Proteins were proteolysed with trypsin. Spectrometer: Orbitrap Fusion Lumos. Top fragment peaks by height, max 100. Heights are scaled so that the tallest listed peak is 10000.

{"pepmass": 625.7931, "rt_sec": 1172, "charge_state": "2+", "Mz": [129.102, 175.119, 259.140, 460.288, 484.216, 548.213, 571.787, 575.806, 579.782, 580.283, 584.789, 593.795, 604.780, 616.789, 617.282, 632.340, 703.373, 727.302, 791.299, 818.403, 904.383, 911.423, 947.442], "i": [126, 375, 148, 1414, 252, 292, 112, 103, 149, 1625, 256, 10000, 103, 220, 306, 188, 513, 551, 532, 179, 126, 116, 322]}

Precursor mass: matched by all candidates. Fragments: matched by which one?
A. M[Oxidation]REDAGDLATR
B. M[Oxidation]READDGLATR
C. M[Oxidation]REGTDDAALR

Candidate A: M[Oxidation]REDAGDLATR.

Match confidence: secure, 99%
Peak assignments: [(175.119, "y(1)"), (259.140, "y(2)-NH3"), (460.288, "y(4)"), (484.216, "b(4)-CH4SO"), (548.213, "b(4)"), (593.795, "parent-CH4SO²⁺"), (616.789, "parent-H2O²⁺"), (617.282, "parent-NH3²⁺"), (632.340, "y(6)"), (703.373, "y(7)"), (727.302, "b(7)-CH4SO"), (791.299, "b(7)"), (818.403, "y(8)"), (904.383, "b(8)"), (911.423, "b(9)-CH4SO"), (947.442, "y(9)")]